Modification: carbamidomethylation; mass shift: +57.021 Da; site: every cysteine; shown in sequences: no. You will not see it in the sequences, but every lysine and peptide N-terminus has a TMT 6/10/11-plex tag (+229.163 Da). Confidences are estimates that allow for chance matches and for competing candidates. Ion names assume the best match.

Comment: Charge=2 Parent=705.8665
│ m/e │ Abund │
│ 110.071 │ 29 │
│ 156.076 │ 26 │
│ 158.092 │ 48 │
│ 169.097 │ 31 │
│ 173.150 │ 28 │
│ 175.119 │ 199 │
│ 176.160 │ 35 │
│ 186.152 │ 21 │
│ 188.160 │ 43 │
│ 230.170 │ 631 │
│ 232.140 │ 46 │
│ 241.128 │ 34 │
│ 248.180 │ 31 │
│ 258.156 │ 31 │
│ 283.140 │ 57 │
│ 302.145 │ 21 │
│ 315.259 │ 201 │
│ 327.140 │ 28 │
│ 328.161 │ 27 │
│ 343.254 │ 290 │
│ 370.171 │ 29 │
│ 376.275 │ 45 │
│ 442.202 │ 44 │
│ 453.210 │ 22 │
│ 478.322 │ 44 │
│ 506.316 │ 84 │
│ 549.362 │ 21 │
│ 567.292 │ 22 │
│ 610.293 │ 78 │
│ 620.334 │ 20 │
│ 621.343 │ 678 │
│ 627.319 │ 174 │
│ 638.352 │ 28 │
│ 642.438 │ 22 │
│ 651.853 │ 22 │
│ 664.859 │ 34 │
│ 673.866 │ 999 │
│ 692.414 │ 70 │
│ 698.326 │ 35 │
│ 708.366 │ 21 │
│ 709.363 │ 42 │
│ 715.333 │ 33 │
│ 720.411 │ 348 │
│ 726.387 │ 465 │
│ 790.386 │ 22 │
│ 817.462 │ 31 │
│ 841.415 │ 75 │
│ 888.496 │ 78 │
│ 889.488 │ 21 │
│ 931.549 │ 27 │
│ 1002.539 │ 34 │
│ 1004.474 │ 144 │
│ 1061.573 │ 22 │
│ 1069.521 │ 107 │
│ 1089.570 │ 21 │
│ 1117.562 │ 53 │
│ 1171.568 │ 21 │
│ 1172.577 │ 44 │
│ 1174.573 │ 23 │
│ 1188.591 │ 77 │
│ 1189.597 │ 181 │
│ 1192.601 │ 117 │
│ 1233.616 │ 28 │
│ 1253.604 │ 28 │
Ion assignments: 175.119: y1 +R, 790.386: y7, 453.210: y8(2+) +D, 343.254: b1 +L, 506.316: b2 +Y, 621.343: b3 +D, 720.411: b4 +V, 817.462: b5 +P, 888.496: b6 +A, 1002.539: b7 +N, 1089.570: b8 +S, 158.092: y1-NH3, 258.156: y2-CH4SO, 627.319: y6-CH4SO, 726.387: y7-CH4SO, 841.415: y8-CH4SO, 1004.474: y9-CH4SO, 315.259: a1, 478.322: a2, 692.414: a4, 1061.573: a8, 673.866: prec-CH4SO(2+), 283.140: int(PAN), 370.171: int(PANS), 230.170: tag ion
Peptide: LYDVPANSM[Oxidation]R - almost certain, 99%
Matched intensity: 75% | Precursor neutral mass: 1409.718 Da | Residues the ladder does not order: none

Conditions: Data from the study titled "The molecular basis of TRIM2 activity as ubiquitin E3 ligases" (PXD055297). The study's record names Homo sapiens and Mus musculus. Sample conditions: method: TMT isobaric labelling, high pH reversed-phase fractionation, nanoLC-MS/MS DDA; fraction: fraction 11. Proteolysis: trypsin. How were the ions fragmented? By HCD.